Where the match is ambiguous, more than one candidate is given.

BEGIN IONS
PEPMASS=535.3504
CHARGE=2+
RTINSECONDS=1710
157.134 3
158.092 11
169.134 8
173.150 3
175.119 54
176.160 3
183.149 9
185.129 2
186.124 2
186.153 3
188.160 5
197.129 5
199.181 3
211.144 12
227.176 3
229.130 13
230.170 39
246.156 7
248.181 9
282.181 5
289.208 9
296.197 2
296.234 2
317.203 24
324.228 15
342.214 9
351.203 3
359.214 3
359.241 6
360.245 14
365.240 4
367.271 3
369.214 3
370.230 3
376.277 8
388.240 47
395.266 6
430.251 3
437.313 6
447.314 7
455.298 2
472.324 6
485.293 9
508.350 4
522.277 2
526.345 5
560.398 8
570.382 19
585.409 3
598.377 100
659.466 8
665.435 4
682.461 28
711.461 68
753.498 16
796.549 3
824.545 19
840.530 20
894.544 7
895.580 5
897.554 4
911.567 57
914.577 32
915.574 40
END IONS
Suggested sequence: [+229.1629]-SAPLILAR
Conf.: 0.99
Also possible: nothing close
Formula: C46[13C]4H89N12[15N]O12 | Theoretical neutral mass: 1068.6858 Da | Error: +0.4 ppm | Intensity explained: 70% | Measured neutral mass: 1068.686 Da
Ion assignments: y1 (175.119) | y2 (246.156) | y3 (359.241) | y4 (472.324) | y5 (585.409) | y6 (682.461) | y7 (753.498) | b1 (317.203) | b2 (388.240) | b3 (485.293) | b4 (598.377) | b5 (711.461) | b6 (824.545) | b7 (895.580) | y1-NH3 (158.092) | y2-NH3 (229.130) | y3-NH3 (342.214) | y4-NH3 (455.298) | y6-NH3 (665.435) | b2-H2O (370.230) | a1 (289.208) | a2 (360.245) | a4 (570.382) | a6 (796.549) | prec-H2O 2+ (526.345) | internal-LA-CO (157.134) | internal-PL-CO (183.149) | internal-LA (185.129) | internal-LI-CO (199.181) | internal-PL (211.144) | internal-LI (227.176) | internal-APL (282.181) | internal-PLI (324.228) | internal-APLI (395.266) | internal-PLIL (437.313) | internal-PLILA (508.350) | tag ion (230.170)

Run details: Taxon: Rattus norvegicus. Experimental condition: material: whole brain. Digest: trypsin. Mass spectrometer: Orbitrap Fusion. Fragmentation method: HCD.